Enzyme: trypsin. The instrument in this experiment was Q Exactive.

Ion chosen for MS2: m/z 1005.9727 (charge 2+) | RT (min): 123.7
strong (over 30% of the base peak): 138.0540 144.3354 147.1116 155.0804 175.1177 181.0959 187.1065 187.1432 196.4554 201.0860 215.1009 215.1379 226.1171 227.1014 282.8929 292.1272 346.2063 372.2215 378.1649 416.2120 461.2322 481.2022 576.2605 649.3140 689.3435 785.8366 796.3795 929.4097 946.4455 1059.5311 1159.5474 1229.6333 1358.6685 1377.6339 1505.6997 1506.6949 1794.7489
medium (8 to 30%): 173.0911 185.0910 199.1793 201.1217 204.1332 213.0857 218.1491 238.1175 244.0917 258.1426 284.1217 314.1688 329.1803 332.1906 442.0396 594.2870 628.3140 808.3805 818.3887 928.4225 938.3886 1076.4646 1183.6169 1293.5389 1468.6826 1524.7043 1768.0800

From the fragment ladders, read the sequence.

The neutral mass calculated from the precursor m/z 1005.9727 and charge 2+ is 2009.931 Da.

The y series goes from the C-terminus, and its starting value is water plus a proton (19.018):
y1 147.1116: +128.0938 = K
y2 218.1491: +71.0375 = A
y3 346.2063: +128.0572 = Q
y4 461.2322: +115.0259 = D
y5 576.2605: +115.0283 = D
y6 689.3435: +113.0830 = L/I
y7 818.3887: +129.0452 = E
y8 946.4455: +128.0568 = Q
y9 1059.5311: +113.0856 = L/I
y11 1229.6333: +170.1022 = a gap that could be A + V, or G + L/I
y12 1358.6685: +129.0352 = E
y13 1505.6997: +147.0312 = M(+15.99)
From the end of the y ladder to the whole peptide (MH+): 505.24 = a gap that this step does not resolve

We read the b series from the N-terminus, starting from a proton (1.007):
b2 215.1009: +214.0936 = a gap that could be D + V
b3 378.1649: +163.0640 = Y

Joining the ladders at b 378.1649 and y 1505.6997: 128.08 = Q

From these steps alone: <214.0936>YQM[Oxidation]E<170.1022>LQELDDQAK. Each L may be isoleucine.

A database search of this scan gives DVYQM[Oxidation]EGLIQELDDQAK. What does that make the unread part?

214.0936 Da is DV, whose residues add up to 214.095.
170.1022 Da is GL, whose residues add up to 170.106.
Total: 2009.925 Da calculated, 2009.931 Da from the precursor.

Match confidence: 99%
Ion assignments: 1229.6333 (y11) | 1059.5311 (y9) | 929.4097 (y8-NH3) | 946.4455 (y8) | 689.3435 (y6) | 147.1116 (y1) | 576.2605 (y5) | 215.1009 (b2) | 1358.6685 (y12) | 461.2322 (y4) | 187.1065 (a2) | 1506.6949 (y13 13C) | 346.2063 (y3) | 1505.6997 (y13) | 378.1649 (b3) | 818.3887 (y7) | 928.4225 (y8-H2O) | 808.3805 (y14-H2O++) | 329.1803 (y3-NH3) | 218.1491 (y2) | 201.1217 (y2-NH3)